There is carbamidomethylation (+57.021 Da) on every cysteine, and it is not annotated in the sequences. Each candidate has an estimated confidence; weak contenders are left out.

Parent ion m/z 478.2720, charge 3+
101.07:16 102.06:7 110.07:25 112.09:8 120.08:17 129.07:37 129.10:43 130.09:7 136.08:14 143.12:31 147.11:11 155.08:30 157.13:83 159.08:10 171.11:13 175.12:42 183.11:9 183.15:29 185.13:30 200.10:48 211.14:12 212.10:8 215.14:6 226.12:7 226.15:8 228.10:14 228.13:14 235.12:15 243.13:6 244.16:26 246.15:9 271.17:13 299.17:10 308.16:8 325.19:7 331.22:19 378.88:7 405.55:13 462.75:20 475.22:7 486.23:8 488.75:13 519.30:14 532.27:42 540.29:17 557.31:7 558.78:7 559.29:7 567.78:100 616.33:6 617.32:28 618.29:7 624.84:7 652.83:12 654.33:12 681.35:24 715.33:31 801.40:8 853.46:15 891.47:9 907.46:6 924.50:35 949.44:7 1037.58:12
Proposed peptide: ALNPLANNRPQPK [confident]
Monoisotopic mass: 1431.7946 Da; Explained intensity: 32%; Protein: Tryptophan-rich sensory protein (PTTT1_LOCUS48176, A0A8J9SI43)
What each peak is:
101.07 16 Q immonium
102.06 7 ?
110.07 25 ?
112.09 8 R-NH3 immonium
120.08 17 ?
129.07 37 ?
129.10 43 y1-H2O
130.09 7 y1-NH3
136.08 14 ?
143.12 31 ?
147.11 11 y1
155.08 30 ?
157.13 83 a2
159.08 10 ?
171.11 13 ?
175.12 42 ?
183.11 9 ?
183.15 29 ?
185.13 30 b2
200.10 48 ?
211.14 12 ?
212.10 8 ?
215.14 6 ?
226.12 7 ?
226.15 8 y2-H2O
228.10 14 ?
228.13 14 ?
235.12 15 ?
243.13 6 ?
244.16 26 y2
246.15 9 ?
271.17 13 a3
299.17 10 b3
308.16 8 ?
325.19 7 internal-LNP
331.22 19 ?
378.88 7 y10+++
405.55 13 ?
462.75 20 y8++
475.22 7 ?
486.23 8 ?
488.75 13 ?
519.30 14 y9++
532.27 42 ?
540.29 17 ?
557.31 7 ?
558.78 7 ?
559.29 7 ?
567.78 100 ?
616.33 6 y11-NH3++
617.32 28 ?
618.29 7 ?
624.84 7 y11++
652.83 12 ?
654.33 12 ?
681.35 24 ?
715.33 31 ?
801.40 8 ?
853.46 15 y7
891.47 9 ?
907.46 6 ?
924.50 35 y8
949.44 7 ?
1037.58 12 y9

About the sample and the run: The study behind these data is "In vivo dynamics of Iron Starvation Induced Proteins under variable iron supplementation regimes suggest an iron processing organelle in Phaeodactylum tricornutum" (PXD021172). The biological material was derived from Phaeodactylum tricornutum. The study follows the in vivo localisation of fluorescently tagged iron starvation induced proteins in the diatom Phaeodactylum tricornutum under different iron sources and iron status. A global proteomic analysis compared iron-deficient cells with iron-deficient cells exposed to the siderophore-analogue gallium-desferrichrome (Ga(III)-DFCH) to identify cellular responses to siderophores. Sample details: material: cells. Digestion protease: trypsin. Instrument for these spectra: Q Exactive Plus.